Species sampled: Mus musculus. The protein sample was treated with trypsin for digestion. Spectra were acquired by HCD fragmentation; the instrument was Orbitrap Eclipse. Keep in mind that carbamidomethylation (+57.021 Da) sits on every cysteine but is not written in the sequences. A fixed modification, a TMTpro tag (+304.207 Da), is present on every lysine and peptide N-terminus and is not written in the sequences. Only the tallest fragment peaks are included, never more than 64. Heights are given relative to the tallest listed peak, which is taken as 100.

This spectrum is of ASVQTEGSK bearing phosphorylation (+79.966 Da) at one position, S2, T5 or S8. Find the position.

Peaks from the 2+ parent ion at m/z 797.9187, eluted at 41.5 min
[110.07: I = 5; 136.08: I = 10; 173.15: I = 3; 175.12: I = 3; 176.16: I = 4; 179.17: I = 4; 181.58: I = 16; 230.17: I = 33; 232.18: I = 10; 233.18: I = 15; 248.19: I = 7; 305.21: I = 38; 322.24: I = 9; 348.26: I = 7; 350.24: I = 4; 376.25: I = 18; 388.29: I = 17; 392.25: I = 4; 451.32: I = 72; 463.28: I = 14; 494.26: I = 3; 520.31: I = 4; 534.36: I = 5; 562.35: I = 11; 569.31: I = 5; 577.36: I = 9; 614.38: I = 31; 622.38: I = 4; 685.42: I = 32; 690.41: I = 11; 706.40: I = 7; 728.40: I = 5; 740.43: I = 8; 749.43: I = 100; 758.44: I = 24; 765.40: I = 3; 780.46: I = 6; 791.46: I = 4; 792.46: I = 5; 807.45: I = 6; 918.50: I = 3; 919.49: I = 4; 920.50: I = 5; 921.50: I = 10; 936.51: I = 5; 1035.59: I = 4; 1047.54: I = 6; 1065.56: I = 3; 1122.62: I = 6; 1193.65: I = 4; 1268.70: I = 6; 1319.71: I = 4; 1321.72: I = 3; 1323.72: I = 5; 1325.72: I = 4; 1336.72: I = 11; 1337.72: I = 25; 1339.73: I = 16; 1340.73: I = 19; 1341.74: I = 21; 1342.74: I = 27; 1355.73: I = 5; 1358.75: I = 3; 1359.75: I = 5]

Checked against b5 at 791.46 and b6 at 920.50: S8 fits, no fit for T5. A fit to b2 at 463.28, b3 at 562.35 and b4 at 690.41 is obtained with S8 and not with S2. It is on S8, making the peptide ASVQTEGS(+79.97)K.

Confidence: 99%
Fragment matches: 451.32 y1, 376.25 b1, 463.28 b2, 562.35 b3, 690.41 b4, 791.46 b5, 920.50 b6, 577.36 y3-H3PO4, 706.40 y4-H3PO4, 807.45 y5-H3PO4, 348.26 a1, 534.36 a3, 305.21 cleaved tag